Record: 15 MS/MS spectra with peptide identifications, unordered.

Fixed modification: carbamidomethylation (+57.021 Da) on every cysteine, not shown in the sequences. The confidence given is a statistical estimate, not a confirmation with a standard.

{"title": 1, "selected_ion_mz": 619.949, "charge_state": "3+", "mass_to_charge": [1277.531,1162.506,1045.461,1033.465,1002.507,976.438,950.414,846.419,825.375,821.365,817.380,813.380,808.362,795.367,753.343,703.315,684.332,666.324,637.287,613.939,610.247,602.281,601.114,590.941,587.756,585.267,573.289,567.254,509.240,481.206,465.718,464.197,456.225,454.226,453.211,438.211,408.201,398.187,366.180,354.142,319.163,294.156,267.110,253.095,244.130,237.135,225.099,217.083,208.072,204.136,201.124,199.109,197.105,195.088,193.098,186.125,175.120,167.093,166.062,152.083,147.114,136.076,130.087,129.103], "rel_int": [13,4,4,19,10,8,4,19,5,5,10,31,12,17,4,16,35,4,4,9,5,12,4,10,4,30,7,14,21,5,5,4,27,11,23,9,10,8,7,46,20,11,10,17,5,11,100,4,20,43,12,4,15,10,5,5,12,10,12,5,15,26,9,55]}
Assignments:
y1-H2O	129.103
y1-NH3	130.087
imm. Y	136.076
y1	147.114
y2-H2O	186.125
a2	197.105
y2	204.136
b2	225.099
internal KD	244.130
internal HD	253.095
internal HE	267.110
y3	319.163
b3	354.142
internal HEV	366.180
y7-H2O^2	398.187
y4-H2O	438.211
b4	453.211
y4	456.225
internal VEHD	481.206
y5-H2O	567.254
y5	585.267
b10^2	587.756
y15^3	590.941
prec-H2O^3	613.939
b11^2	637.287
y6-H2O	666.324
y6	684.332
y12^2	703.315
y7-H2O	795.367
b7-NH3	808.362
y7	813.380
y14^2	817.380
b7	825.375
y8	976.438
y9	1033.465
b9	1045.461
y10	1162.506
y11	1277.531
Proposed sequence: SHEVKDEGYEVEHDGK, probability 99%
Modified residues: none; Chemical formula: C78H116N22O31; Explained intensity: 74%; Backbone bonds with an ion: 15 of 15; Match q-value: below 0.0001

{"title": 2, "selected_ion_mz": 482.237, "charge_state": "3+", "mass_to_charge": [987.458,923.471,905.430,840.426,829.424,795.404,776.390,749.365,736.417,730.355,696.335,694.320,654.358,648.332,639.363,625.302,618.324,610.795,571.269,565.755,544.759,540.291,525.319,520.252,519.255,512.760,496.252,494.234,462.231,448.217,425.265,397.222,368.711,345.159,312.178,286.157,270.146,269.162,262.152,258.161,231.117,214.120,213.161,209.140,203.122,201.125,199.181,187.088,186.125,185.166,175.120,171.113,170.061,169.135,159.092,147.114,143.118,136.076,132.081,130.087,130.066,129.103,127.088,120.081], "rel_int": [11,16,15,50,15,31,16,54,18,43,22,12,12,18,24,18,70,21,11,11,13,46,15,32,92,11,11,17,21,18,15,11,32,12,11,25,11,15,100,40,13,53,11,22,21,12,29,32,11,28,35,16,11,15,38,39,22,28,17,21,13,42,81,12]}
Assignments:
y1-H2O	129.103
y1-NH3	130.087
y1	147.114
imm. W	159.092
a2	258.161
b2	286.157
y9^2	494.234
y10-CH4SO^2	512.760
y5	525.319
y10^2	544.759
y11-H2O^2	571.269
y6	654.358
y8	840.426
y9	987.458
Proposed sequence: VWATM[Oxidation]GEEHAAVK, probability 99%
Modified residues: oxidation on M5; Chemical formula: C63H97N17O20S; Explained intensity: 21%; Backbone bonds with an ion: 7 of 12; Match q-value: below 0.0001

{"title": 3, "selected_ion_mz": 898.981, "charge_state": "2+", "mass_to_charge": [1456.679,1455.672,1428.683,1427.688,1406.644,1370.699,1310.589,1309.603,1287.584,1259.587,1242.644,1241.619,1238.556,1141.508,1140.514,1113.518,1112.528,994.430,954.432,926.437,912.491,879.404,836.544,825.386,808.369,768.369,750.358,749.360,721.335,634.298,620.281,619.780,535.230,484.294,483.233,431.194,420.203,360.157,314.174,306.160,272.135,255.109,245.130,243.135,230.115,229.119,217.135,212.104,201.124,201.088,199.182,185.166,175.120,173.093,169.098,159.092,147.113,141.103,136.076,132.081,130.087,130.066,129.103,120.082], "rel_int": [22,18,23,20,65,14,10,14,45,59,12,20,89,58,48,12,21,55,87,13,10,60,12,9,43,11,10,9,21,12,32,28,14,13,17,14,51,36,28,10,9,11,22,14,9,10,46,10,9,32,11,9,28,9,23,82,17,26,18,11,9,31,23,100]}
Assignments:
y1-H2O	129.103
y1-NH3	130.087
y1	147.113
imm. W	159.092
a2	173.093
b2	201.088
b3	314.174
y4	484.294
b7-H2O	768.369
y7	912.491
y11	1370.699
Proposed sequence: AEILETEVEWLHSIK, probability 90%
Modified residues: none; Chemical formula: C82H129N19O26; Explained intensity: 14%; Backbone bonds with an ion: 6 of 14; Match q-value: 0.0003

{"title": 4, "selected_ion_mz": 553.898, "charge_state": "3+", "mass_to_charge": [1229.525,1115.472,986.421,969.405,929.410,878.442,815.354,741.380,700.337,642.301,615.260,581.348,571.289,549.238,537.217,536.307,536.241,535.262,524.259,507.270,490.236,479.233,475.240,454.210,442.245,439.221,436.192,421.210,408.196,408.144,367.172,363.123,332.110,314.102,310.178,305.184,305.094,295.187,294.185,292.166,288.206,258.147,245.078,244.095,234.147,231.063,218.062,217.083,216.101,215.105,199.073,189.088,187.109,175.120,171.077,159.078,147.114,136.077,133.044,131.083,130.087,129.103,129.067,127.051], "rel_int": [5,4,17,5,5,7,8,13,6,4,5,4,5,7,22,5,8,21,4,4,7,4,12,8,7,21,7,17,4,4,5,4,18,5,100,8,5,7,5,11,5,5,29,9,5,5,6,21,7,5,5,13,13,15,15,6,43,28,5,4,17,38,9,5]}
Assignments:
y1-H2O	129.103
y1-NH3	130.087
y1	147.114
a2	189.088
b2-H2O	199.073
b2	217.083
y3	305.184
b3-H2O	314.102
b3	332.110
y4	442.245
y10-H2O^2	549.238
y5	571.289
y11^2	615.260
y6	700.337
y7	815.354
y8	929.410
y9-NH3	969.405
y9	986.421
y10	1115.472
y11	1229.525
Proposed sequence: TDDVNEGNDEEHSAK, probability 99%
Modified residues: none; Chemical formula: C64H98N20O32; Explained intensity: 33%; Backbone bonds with an ion: 12 of 14; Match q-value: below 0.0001

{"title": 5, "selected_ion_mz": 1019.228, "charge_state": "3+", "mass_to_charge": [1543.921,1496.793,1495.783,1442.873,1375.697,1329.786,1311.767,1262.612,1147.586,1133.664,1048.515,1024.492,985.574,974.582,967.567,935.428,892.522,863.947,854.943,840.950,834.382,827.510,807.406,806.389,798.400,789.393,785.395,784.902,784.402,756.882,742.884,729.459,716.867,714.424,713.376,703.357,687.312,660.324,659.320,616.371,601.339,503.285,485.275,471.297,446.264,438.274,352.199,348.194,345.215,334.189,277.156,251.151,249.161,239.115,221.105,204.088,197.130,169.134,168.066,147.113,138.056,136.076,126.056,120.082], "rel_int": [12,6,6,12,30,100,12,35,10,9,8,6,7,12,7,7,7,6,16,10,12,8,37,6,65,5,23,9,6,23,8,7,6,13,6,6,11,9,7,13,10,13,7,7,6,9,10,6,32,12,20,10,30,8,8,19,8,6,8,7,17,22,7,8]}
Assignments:
imm. F	120.082
imm. Y	136.076
y1	147.113
internal PV-CO	169.134
internal PV	197.130
internal HT-H2O	221.105
internal HT	239.115
a2	249.161
internal LH	251.151
b2	277.156
internal LHT-H2O	334.189
y3	345.215
b3	348.194
internal LHT	352.199
internal PVIQ	438.274
y4	446.264
y5-H2O	485.275
y5	503.285
internal PVIQY	601.339
y6	616.371
a6	659.320
b6	687.312
internal PVIQYL	714.424
y7	729.459
b13^2	756.882
b14-H2O^2	798.400
a7	806.389
b14^2	807.406
b7	834.382
b15-H2O^2	854.943
b15^2	863.947
y8	892.522
b8	935.428
b9	1048.515
y10	1133.664
b10	1147.586
b11	1262.612
y12-H2O	1311.767
y12	1329.786
b12	1375.697
y13	1442.873
y14	1543.921
Proposed sequence: YLASDHFTLVDLHTIPVIQYLLGTPTK, probability 99%
Modified residues: none; Chemical formula: C144H223N33O40; Explained intensity: 78%; Backbone bonds with an ion: 20 of 26; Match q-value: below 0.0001; Species: Arabidopsis thaliana

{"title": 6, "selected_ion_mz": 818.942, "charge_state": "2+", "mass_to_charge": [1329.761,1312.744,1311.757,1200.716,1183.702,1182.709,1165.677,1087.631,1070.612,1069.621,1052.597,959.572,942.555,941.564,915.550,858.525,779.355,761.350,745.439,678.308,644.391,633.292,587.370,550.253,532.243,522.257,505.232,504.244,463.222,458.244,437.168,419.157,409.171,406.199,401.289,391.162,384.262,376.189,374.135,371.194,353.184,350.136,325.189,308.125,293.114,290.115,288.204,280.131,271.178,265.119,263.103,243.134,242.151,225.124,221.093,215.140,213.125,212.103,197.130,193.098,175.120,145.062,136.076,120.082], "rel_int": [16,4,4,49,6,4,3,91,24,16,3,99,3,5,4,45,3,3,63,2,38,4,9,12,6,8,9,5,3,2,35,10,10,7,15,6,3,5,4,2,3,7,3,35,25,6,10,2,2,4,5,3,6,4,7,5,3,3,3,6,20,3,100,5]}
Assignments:
imm. Y	136.076
b2	145.062
y1	175.120
internal GY-CO	193.098
internal TL-H2O	197.130
internal TL	215.140
internal GY	221.093
internal EL-H2O	225.124
internal LQ	242.151
internal EL	243.134
internal YE-CO	265.119
y2-NH3	271.178
a3	280.131
y2	288.204
b3-H2O	290.115
internal YE	293.114
b3	308.125
internal GYE	350.136
internal ELQ-H2O	353.184
internal ELQ	371.194
y3-NH3	384.262
y3	401.289
internal YEL	406.199
a4	409.171
b4-H2O	419.157
b4	437.168
internal LTGW	458.244
internal GYEL	463.222
a5	522.257
b5-H2O	532.243
b5	550.253
y4	587.370
y5	644.391
b6	678.308
y6	745.439
b7-H2O	761.350
b7	779.355
y7	858.525
y8-H2O	941.564
y8	959.572
y9-H2O	1069.621
y9-NH3	1070.612
y9	1087.631
y10-H2O	1182.709
y10-H2O M+1	1183.702
y10	1200.716
y11-H2O	1311.757
y11-NH3	1312.744
y11	1329.761
Proposed sequence: SGYELQTLTGWLLR, probability 99%
Modified residues: none; Chemical formula: C75H117N19O22; Explained intensity: 93%; Backbone bonds with an ion: 12 of 13; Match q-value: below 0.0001

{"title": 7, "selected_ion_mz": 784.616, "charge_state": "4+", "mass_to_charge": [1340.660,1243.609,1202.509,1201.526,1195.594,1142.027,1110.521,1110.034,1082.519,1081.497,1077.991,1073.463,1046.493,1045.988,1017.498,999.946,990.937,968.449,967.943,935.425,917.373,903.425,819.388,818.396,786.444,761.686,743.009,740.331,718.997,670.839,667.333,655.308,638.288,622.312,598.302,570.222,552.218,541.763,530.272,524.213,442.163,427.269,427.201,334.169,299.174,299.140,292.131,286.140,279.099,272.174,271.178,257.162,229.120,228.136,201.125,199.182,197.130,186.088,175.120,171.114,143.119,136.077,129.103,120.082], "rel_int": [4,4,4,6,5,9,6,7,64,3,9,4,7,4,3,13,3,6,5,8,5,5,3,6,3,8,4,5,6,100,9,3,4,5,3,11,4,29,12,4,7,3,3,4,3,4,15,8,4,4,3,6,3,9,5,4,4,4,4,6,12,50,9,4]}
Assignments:
imm. F	120.082
imm. Y	136.077
internal IG-CO	143.119
internal IG	171.114
y1	175.120
internal GAG	186.088
internal DI-CO	201.125
internal GIG	228.136
internal DI	229.120
y2	272.174
internal YD	279.099
internal DIG	286.140
b3	292.131
internal GIGA	299.174
y6^2	334.169
internal YYD	442.163
y5	530.272
y11^2	541.763
b5-H2O	552.218
b5	570.222
y12^2	598.302
y6	667.333
y21^3	718.997
b7	740.331
y23^3	761.686
y16^2	818.396
y18-CH4SO^2	903.425
y18^2	935.425
y19-CH4SO^2	967.943
y19-CH4SO^2 M+1	968.449
y19-H2O^2	990.937
y19^2	999.946
y21-CH4SO^2	1045.988
y21-CH4SO^2 M+1	1046.493
y21^2	1077.991
y11	1082.519
y23^2	1142.027
y12	1195.594
Proposed sequence: AGYYDIGIGAGVESM[Oxidation]STDHIPGGGFHGSNPR, probability 90%
Modified residues: oxidation on M15; Chemical formula: C135H199N39O46S; Explained intensity: 64%; Backbone bonds with an ion: 14 of 30; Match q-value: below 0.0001

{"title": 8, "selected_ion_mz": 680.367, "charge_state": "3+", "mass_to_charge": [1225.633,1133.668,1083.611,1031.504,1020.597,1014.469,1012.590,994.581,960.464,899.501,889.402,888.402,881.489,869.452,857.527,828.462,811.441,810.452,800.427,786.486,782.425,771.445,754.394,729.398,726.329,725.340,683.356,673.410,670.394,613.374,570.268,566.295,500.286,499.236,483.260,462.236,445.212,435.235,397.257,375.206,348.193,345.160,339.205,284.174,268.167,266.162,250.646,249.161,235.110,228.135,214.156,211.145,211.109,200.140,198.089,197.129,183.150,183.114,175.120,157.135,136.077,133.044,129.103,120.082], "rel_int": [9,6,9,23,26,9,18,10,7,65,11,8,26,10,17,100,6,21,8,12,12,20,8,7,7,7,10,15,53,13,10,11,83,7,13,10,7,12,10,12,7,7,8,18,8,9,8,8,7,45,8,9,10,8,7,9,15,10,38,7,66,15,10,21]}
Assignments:
y1-H2O	129.103
imm. C(cam)	133.044
imm. Y	136.077
a2	214.156
y2-H2O	266.162
y2	284.174
internal IYA	348.193
y3	397.257
b5-NH3	566.295
y5	673.410
b6-H2O	725.340
b6-NH3	726.329
y6	786.486
y7	857.527
b7-H2O	888.402
b7-NH3	889.402
y8	1020.597
y9	1133.668
Proposed sequence: QLNNLCYIYALYLLHK, probability 90%
Modified residues: only the fixed ones; Chemical formula: C96H147N23O24S; Explained intensity: 24%; Backbone bonds with an ion: 7 of 15; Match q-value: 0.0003

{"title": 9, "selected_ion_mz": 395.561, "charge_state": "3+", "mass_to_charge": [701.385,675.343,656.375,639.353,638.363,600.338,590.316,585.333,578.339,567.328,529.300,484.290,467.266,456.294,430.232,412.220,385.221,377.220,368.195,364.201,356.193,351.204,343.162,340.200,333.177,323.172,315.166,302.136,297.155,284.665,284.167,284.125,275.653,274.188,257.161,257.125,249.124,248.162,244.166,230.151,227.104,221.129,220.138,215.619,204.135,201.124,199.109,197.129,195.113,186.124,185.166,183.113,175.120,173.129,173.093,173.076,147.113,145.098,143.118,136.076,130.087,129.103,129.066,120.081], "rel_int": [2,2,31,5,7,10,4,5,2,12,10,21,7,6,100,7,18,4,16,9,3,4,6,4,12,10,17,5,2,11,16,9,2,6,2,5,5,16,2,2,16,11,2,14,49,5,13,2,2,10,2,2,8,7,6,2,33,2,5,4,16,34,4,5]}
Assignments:
b3-H2O^2	120.081
internal GA	129.066
y1-H2O	129.103
y1-NH3	130.087
internal TA-CO	145.098
y1	147.113
internal TA	173.093
internal VT-CO	173.129
internal VT-H2O	183.113
b2	186.124
internal VP	197.129
internal PE-CO	199.109
internal VT	201.124
y2	204.135
y4^2	215.619
internal PE	227.104
internal GAQ	257.125
b3	257.161
internal PEG	284.125
b6-H2O^2	284.167
y3-H2O	315.166
y3	333.177
internal GAQV	356.193
b4-NH3	368.195
b4	385.221
y4-H2O	412.220
y4	430.232
a5	456.294
b5-NH3	467.266
b5	484.290
y5	529.300
b6-H2O	567.328
b6	585.333
y6	600.338
b7-H2O	638.363
b7-NH3	639.353
b7	656.375
y7	701.385
Proposed sequence: KGAQVTAVPEGK, probability 99%
Modified residues: none; Chemical formula: C51H89N15O17; Explained intensity: 80%; Backbone bonds with an ion: 10 of 11; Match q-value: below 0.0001

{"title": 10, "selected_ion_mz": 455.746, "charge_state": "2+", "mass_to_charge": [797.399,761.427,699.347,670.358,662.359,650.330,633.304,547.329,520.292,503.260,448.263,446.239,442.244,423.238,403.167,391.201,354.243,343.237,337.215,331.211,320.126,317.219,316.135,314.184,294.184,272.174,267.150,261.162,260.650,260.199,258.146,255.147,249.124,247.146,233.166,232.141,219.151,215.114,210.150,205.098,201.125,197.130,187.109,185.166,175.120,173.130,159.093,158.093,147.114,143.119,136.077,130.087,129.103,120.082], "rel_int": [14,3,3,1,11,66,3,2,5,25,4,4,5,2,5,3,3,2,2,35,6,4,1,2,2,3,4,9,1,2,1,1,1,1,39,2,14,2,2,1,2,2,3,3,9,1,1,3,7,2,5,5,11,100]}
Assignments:
imm. F	120.082
y1-NH3	158.093
y1	175.120
internal FG	205.098
y2-NH3	215.114
y2	232.141
a2	233.166
b2	261.162
y3-NH3	314.184
internal FGD	320.126
y3	331.211
y4	446.239
y5	503.260
y6-NH3	633.304
y6	650.330
y7	797.399
Proposed sequence: LFFGDVGR, probability 99%
Modified residues: none; Chemical formula: C43H63N11O11; Explained intensity: 71%; Backbone bonds with an ion: 7 of 7; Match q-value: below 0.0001

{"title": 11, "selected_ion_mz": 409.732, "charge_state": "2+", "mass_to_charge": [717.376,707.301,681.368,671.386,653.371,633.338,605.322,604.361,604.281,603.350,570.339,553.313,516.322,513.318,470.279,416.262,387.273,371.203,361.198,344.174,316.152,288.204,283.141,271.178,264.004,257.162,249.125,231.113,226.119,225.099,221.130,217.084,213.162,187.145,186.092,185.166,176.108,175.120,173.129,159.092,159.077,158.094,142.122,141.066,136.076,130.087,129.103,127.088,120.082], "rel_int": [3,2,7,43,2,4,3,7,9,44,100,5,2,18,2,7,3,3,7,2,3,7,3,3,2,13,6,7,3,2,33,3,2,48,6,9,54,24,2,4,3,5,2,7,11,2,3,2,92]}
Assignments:
imm. F	120.082
internal TG-H2O	141.066
y1-NH3	158.094
internal TG	159.077
y1	175.120
a2	221.130
internal PQ	226.119
b2-H2O	231.113
b2	249.125
y4^2	257.162
y2-NH3	271.178
internal GPQ	283.141
y2	288.204
y3	416.262
y4	513.318
y5-NH3	553.313
y5	570.339
y6-H2O	653.371
y6	671.386
Proposed sequence: FTGPQIR, probability 99%
Modified residues: none; Chemical formula: C37H59N11O10; Explained intensity: 60%; Backbone bonds with an ion: 6 of 6; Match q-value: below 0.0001

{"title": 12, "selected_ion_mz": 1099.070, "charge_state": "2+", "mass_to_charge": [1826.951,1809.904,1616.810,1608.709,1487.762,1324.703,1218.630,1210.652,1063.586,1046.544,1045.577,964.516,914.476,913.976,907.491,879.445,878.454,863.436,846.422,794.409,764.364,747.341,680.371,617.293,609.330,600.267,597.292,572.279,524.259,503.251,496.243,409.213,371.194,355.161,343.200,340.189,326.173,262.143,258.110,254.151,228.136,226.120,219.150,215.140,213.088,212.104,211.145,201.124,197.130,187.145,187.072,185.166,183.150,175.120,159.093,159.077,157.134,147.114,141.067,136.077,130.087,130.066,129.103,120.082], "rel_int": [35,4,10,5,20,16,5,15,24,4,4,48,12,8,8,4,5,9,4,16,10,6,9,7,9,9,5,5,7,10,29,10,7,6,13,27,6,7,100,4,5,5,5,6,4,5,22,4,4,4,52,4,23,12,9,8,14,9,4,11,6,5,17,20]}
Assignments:
imm. F	120.082
y1-H2O	129.103
y1-NH3	130.087
imm. Y	136.077
y1	147.114
a2	159.077
internal IP-CO	183.150
b2	187.072
internal IS	201.124
internal IP	211.145
internal LN	228.136
b3	258.110
y2	262.143
internal PLE	340.189
a4	343.200
b4	371.194
y3	409.213
y4	496.243
internal PLEY	503.251
y5	609.330
internal PLEYN	617.293
y6	680.371
internal PLEYNF	764.364
y7	794.409
y8	907.491
y16^2	913.976
y16^2 M+1	914.476
y9	964.516
y10-H2O	1045.577
y10-NH3	1046.544
y10	1063.586
y11	1210.652
y12	1324.703
y13	1487.762
y14	1616.810
y16-NH3	1809.904
y16	1826.951
Proposed sequence: GEAIPLEYNFVGLNAISFDK, probability 99%
Modified residues: none; Chemical formula: C102H153N23O31; Explained intensity: 80%; Backbone bonds with an ion: 17 of 19; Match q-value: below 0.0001

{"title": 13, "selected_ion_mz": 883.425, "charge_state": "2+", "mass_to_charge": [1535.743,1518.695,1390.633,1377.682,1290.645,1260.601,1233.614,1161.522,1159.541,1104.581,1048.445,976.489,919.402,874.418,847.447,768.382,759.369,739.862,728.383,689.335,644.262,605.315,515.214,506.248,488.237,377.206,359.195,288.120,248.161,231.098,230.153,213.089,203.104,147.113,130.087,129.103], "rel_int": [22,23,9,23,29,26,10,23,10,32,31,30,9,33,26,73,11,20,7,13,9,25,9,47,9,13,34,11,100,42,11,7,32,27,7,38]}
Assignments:
y1-H2O	129.103
y1-NH3	130.087
y1	147.113
a2	203.104
b2-H2O	213.089
y2-H2O	230.153
b2	231.098
y2	248.161
b3	288.120
y3-H2O	359.195
y3	377.206
y4-H2O	488.237
y4	506.248
b6-H2O	515.214
y5	605.315
b7-H2O	644.262
y12^2	689.335
y13^2	739.862
y14-H2O^2	759.369
y14^2	768.382
y7	847.447
prec-H2O^2	874.418
b9	919.402
y8	976.489
b10	1048.445
y9	1104.581
b11	1161.522
y10	1233.614
b12	1260.601
y11	1290.645
y12	1377.682
b14	1518.695
y14	1535.743
Proposed sequence: TEGTSGEKEEIVEETK, probability 99%
Modified residues: none; Chemical formula: C72H120N18O33; Explained intensity: 97%; Backbone bonds with an ion: 14 of 15; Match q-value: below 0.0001

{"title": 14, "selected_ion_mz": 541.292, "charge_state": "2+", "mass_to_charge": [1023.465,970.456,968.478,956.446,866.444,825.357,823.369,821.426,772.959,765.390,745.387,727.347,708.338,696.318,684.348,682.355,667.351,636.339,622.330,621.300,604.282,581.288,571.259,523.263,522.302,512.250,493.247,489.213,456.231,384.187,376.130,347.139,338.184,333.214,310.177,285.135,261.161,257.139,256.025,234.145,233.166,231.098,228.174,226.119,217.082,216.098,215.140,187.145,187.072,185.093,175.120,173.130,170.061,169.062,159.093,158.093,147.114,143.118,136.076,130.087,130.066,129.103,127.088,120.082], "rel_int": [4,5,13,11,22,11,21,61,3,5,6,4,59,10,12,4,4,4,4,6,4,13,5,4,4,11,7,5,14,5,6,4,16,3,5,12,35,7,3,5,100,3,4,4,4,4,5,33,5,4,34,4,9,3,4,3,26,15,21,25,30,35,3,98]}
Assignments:
imm. F	120.082
y1-H2O	129.103
y1-NH3	130.087
y1	147.114
internal SQ	216.098
a2	233.166
y2	234.145
b2	261.161
y3	333.214
internal CVS	347.139
internal SQC	376.130
internal ISQC	489.213
y4	493.247
y5-NH3	604.282
y5	621.300
y6	708.338
y7	821.426
y8	968.478
Proposed sequence: LFISQCVSK, probability 99%
Modified residues: only the fixed ones; Chemical formula: C48H80N12O14S; Explained intensity: 54%; Backbone bonds with an ion: 8 of 8; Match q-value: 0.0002

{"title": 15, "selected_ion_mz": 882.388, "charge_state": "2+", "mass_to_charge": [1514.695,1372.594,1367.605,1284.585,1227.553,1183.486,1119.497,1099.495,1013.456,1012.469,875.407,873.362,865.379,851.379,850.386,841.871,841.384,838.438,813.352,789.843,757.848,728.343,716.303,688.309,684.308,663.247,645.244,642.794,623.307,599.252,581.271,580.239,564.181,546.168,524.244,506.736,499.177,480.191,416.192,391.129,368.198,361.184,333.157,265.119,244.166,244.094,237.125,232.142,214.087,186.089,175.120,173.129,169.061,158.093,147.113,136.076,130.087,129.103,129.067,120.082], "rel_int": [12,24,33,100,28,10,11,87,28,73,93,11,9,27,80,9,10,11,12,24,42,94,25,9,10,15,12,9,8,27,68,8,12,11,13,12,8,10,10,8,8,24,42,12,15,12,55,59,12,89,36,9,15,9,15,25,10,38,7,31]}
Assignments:
imm. F	120.082
imm. Y	136.076
a2	158.093
b2-NH3	169.061
y1	175.120
b2	186.089
y2	232.142
b3	333.157
y3	361.184
b4-CH4SO	416.192
b4	480.191
y8^2	506.736
y4	524.244
y5	581.271
y11^2	642.794
y12-CH4SO^2	684.308
b7-CH4SO	688.309
y12^2	716.303
y6	728.343
y13-CH4SO^2	757.848
y13^2	789.843
prec-CH4SO^2	850.386
prec-H2O^2	873.362
y7	875.407
y8	1012.469
y9	1099.495
b10-CH4SO	1119.497
b10	1183.486
y10	1227.553
y11	1284.585
y13-CH4SO	1514.695
Proposed sequence: GQFM[Oxidation]GQSHFFGYEGR, probability 99%
Modified residues: oxidation on M4; Chemical formula: C79H106N22O23S; Explained intensity: 71%; Backbone bonds with an ion: 13 of 14; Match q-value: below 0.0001

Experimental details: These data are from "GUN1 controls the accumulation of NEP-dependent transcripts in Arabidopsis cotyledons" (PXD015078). In terms of species, the sample is from Arabidopsis thaliana. Protein digestion was performed with trypsin. Measured on Q Exactive.